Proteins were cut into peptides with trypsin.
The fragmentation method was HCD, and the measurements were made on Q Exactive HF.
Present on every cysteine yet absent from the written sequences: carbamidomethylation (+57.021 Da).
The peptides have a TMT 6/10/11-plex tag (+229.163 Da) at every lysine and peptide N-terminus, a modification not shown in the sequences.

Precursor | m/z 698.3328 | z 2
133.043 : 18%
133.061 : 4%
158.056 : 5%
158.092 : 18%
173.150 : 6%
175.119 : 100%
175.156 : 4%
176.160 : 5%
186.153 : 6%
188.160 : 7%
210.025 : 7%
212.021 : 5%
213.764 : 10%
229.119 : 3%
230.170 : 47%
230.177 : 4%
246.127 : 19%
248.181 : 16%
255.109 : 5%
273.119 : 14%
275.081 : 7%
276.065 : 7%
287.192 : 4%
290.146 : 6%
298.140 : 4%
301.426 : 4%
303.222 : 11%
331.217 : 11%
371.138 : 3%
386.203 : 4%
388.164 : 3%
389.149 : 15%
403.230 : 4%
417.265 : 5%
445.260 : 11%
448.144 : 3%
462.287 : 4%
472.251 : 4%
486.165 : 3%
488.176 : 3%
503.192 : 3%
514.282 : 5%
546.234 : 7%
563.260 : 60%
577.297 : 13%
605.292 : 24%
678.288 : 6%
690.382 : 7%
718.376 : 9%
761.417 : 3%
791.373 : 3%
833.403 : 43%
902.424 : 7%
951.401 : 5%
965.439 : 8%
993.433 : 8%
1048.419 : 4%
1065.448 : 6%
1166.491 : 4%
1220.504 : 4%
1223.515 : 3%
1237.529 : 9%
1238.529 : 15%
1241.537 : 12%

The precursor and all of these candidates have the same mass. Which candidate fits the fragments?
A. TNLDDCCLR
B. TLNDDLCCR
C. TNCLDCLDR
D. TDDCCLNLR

C, peptide TNCLDCLDR. Matches (b and y ions) = 5 for A, 3 for B, 14 for C and 3 for D.

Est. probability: 0.99
Labelled peaks: 175.119 (y1), 563.260 (y4), 230.170 (cleaved tag), 833.403 (b5), 605.292 (b3), 133.043 (imm(C(cam))), 158.092 (y1-NH3), 389.149 (internal-CLD), 273.119 (y2-NH3), 577.297 (a3), 445.260 (b2), 303.222 (a1), 331.217 (b1), 718.376 (b4), 993.433 (b6), 965.439 (a6), 275.081 (internal-NC), 276.065 (internal-DC), 546.234 (y4-NH3), 690.382 (a4), 678.288 (y5), 290.146 (y2), 1065.448 (y8), 951.401 (y7), 417.265 (a2), 386.203 (y3-NH3), 403.230 (y3), 1048.419 (y8-NH3), 503.192 (internal-NCLD), 229.119 (internal-LD), 388.164 (internal-NCL), 791.373 (y6)